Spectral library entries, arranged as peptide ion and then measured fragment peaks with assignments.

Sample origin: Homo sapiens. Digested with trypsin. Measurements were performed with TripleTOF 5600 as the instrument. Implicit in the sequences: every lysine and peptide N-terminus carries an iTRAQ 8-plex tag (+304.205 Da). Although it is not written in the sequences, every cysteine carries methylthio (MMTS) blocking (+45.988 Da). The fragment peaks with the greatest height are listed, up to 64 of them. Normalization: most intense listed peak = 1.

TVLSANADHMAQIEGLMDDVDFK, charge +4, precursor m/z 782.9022
110.072 0.41 imm H
141.099 0.21
143.108 0.18
145.106 0.18
149.121 0.15
187.111 0.18
201.184 0.41
215.101 0.15 int. DV
219.190 0.21
235.111 0.12
283.146 0.12
300.156 0.12 int. IEG
330.125 0.09
348.171 0.12
362.108 0.25
362.225 0.12
374.231 0.09
388.245 0.15
440.287 0.09
451.316 1.00 y1
468.273 0.09
487.304 0.12
505.324 0.15 b2
573.379 0.11
580.378 0.12 y2-H2O
593.304 0.15
598.387 0.76 y2
607.329 0.56 b9 2+
607.861 0.12
673.351 0.03
696.393 0.12 y3-NH3
708.377 0.30 b11 2+
708.890 0.12
713.410 0.50 y3
747.235 0.12
772.396 0.32 b12 2+
813.495 0.12
828.920 0.18
893.478 0.12
893.968 0.12
922.020 0.09
922.480 0.02
922.969 0.03
927.510 0.09 y5
928.547 0.09
961.547 0.06 b7
970.538 0.06
983.574 0.06
1018.598 0.06
1042.531 0.21 y6
1076.491 0.03
1076.612 0.27
1077.592 0.06
1083.655 0.06
1133.632 0.06
1170.609 0.06
1211.564 0.06
1214.651 0.06
1344.678 0.13 b10
1421.776 0.06
1578.766 0.03
1842.936 0.30 b15
ID confidence: 0.99

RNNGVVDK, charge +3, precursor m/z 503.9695
110.071 0.06
112.087 0.06 imm R-NH3
129.104 0.07
130.069 0.11
130.090 0.08
132.074 0.06
139.086 0.06
141.097 0.13
143.104 0.24
145.106 0.21
147.109 0.18
153.108 0.11
157.096 0.07
158.083 0.07
159.104 0.16
160.089 0.09
161.111 0.15
162.095 0.08
163.110 0.17
188.112 0.08
201.182 1.00
203.184 0.24
205.189 0.14
215.116 0.08
219.194 0.38
221.195 0.12
223.200 0.07
262.143 0.06
305.209 0.10 cleaved tag
323.219 0.05
345.207 0.10 b3 2+
359.716 0.12
373.220 0.05
373.713 0.29 b4 2+
374.223 0.10
423.246 0.15 b5 2+
433.274 0.05
444.289 0.18
451.317 0.34 y1
461.303 0.06
472.780 0.07 b6 2+
558.326 0.12 b2-NH3
566.335 0.23 y2
603.359 0.12
603.845 0.06
665.409 0.23 y3
672.384 0.11
712.362 0.05
729.394 0.06 b4-NH3
729.400 0.15
746.417 0.24 b4
800.454 0.05
817.488 0.22 a5
817.502 0.19
828.467 0.08 b5-NH3
845.480 0.12 b5
1059.579 0.12
1059.584 0.16 b7
1077.593 0.08
1077.619 0.05
1205.673 0.06
1366.824 0.05
1492.870 0.06
1509.895 0.71 precursor
ID confidence: 0.99

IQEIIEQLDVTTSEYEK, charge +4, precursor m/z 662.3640
101.072 0.04 imm Q
102.057 0.09
129.067 0.07
136.077 0.42 imm Y
141.098 0.04
143.104 0.12
145.107 0.12
147.109 0.04
171.078 0.05
185.094 0.05
187.110 0.09 int. DV-CO
197.132 0.05
199.074 0.05
201.184 0.29
203.185 0.11
205.192 0.06
215.103 0.05 int. DV
215.140 0.06 int. EI-CO
217.084 0.06 int. SE
219.197 0.18
221.197 0.07
223.204 0.04
229.120 0.05 int. LD
240.100 0.18 int. QE-H2O
241.085 0.06
243.135 0.11 int. EI
254.116 0.05
258.109 0.13 int. QE
265.120 0.12
293.117 0.08
298.149 0.10
300.118 0.04
305.211 0.14 cleaved tag
316.151 0.04 int. DVT
339.168 0.06
340.155 0.09
353.184 0.06
354.176 0.04
357.178 0.07 int. QLD
371.197 0.11
390.301 0.06 a1
417.289 0.04
418.295 0.53 b1
439.216 0.04
451.315 0.57 y1
468.211 0.05
469.195 0.05
486.220 0.05 int. EQLD
546.354 0.22 b2
562.350 0.14 y2-H2O
580.358 0.34 y2
647.399 0.06 a3
674.395 0.06
675.397 1.00 b3
675.404 0.10
743.425 0.24 y3
788.475 0.75
788.483 0.06 b4
872.463 0.05 y4
901.570 0.30 b5
959.508 0.07 y5
1030.612 0.10 b6
1158.670 0.07 b7
1161.600 0.05 y7
ID confidence: 0.99

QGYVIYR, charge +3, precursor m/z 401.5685
101.077 0.04
130.094 0.03
136.076 1.00 imm Y
141.095 0.14
143.101 0.08
145.103 0.14
147.110 0.10
158.091 0.16 y1-NH3
159.100 0.03
161.112 0.03
163.104 0.05
175.119 0.30 y1
177.100 0.03
185.083 0.05
185.167 0.12
186.093 0.03
188.151 0.03
193.101 0.13
201.182 0.17
203.184 0.11
206.094 0.12
217.137 0.03
219.191 0.10
221.091 0.09 int. GY
221.193 0.04
223.199 0.03
233.124 0.03
235.145 0.03
249.160 0.07 int. IY-CO
277.156 0.03 int. IY
304.135 0.03
304.228 0.06
305.210 0.53
305.214 0.12 cleaved tag
320.163 0.07
321.156 0.20 y2-NH3
322.239 0.13
338.182 0.24 y2
374.228 0.02
376.252 0.05
404.283 0.04
405.274 0.04 a1
433.270 0.28 b1
434.233 0.05
445.271 0.03
451.266 0.42 y3
451.317 0.14
462.289 0.04
473.263 0.09 b2-NH3
490.292 0.35 b2
519.314 0.02
550.337 0.31 y4
565.366 0.03
608.340 0.06
625.351 0.05
635.315 0.02
636.331 0.06 b3-NH3
653.356 0.07 b3
654.336 0.03
660.367 0.01
713.382 0.03
713.433 0.02
770.413 0.15 y6
ID confidence: 0.90

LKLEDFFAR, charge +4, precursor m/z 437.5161
143.107 0.50
147.109 0.31
153.110 0.38
162.095 0.15
165.117 0.19
175.117 0.31 y1
200.167 0.23
201.184 0.23
205.190 0.11
215.135 0.11
219.193 0.27
235.105 0.11
243.141 0.15
305.213 0.23 cleaved tag
319.230 0.29
390.302 0.34 a1
393.225 0.32 y3
418.293 1.00 b1
425.301 0.23
425.798 0.57 b2 2+
501.319 0.49
540.293 0.31 y4
565.369 0.19
604.392 0.08
630.354 0.31
650.462 0.08
651.471 0.08
655.319 0.50 y5
679.456 0.08
744.465 0.12
766.345 0.15 y6-H2O
784.362 0.19 y6
793.446 0.08
808.481 0.04
808.543 0.04
890.560 0.08
911.594 0.04
989.510 0.04
1010.388 0.04
1093.523 0.04
1111.660 0.04
1134.704 0.04
1169.631 0.04
1187.649 0.04
ID confidence: 0.99